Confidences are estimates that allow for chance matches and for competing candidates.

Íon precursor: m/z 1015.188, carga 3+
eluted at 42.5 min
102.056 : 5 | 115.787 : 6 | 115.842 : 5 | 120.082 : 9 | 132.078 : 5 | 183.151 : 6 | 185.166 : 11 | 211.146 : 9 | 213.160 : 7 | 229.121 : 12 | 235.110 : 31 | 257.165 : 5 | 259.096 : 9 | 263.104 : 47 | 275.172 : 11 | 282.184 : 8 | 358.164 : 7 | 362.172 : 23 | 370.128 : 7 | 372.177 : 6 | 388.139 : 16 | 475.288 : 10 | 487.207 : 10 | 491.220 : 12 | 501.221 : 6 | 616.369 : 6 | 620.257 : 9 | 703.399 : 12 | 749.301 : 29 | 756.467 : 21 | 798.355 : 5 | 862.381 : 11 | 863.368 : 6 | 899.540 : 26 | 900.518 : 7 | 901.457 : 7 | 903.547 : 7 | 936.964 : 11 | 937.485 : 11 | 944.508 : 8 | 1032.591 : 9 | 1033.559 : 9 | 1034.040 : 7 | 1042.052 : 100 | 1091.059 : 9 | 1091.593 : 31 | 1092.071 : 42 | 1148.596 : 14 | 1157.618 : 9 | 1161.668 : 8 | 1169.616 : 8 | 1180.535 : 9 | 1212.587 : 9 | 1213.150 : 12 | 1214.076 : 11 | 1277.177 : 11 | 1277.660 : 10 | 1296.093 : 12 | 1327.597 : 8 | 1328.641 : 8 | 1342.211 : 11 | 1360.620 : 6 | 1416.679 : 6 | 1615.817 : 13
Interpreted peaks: 275.172 = y2 +QK, 475.288 = y4 +SI, 756.467 = y7 +PLA, 903.547 = y8 +F, 1032.591 = y9 +E, 1169.616 = y10 +H, 1615.817 = y14, 901.457 = y16++ +SV, 936.964 = y17++ +A, 1042.052 = y19++ +PL, 1091.593 = y20++ +V, 1277.177 = y23++ +EEI, 263.104 = b2 +DF, 362.172 = b3 +V, 491.220 = b4 +E, 620.257 = b5 +E, 749.301 = b6 +E, 862.381 = b7 +I, 1328.641 = b24++, 235.110 = a2, 183.151 = int. PL-CO, 185.166 = int. IV-CO, 211.146 = int. PL, 213.160 = int. IV, 229.121 = int. VE, 259.096 = int. EE, 282.184 = int. PLA, 358.164 = int. VEE, 370.128 = int. EEE-H2O, 372.177 = int. EEI, 388.139 = int. EEE, 487.207 = int. VEEE, 501.221 = int. EEEI, 102.056 = immonium E, 120.082 = immonium F
Matches:
1) DFVEEEIVPLASVTDETHEFPLASIQK - confident
PTMs: none
Chemical formula: C137H211N31O47
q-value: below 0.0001
From protein: Acyl-CoA dehydrogenase (DEACI_1116, A0A8S0VW80)
Position in protein: 39-65
Organism: Acididesulfobacillus acetoxydans
Observed mass: 3042.542 Da
Order taken from the database: D1-F2, P9-L10, S12-V13, T14-T17, P21-A23, Q26-K27

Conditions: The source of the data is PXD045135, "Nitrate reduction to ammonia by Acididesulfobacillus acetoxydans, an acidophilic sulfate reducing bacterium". Derived from Acididesulfobacillus acetoxydans. The digest was prepared with trypsin. Instrument = Orbitrap Exploris 480; fragmentation = HCD.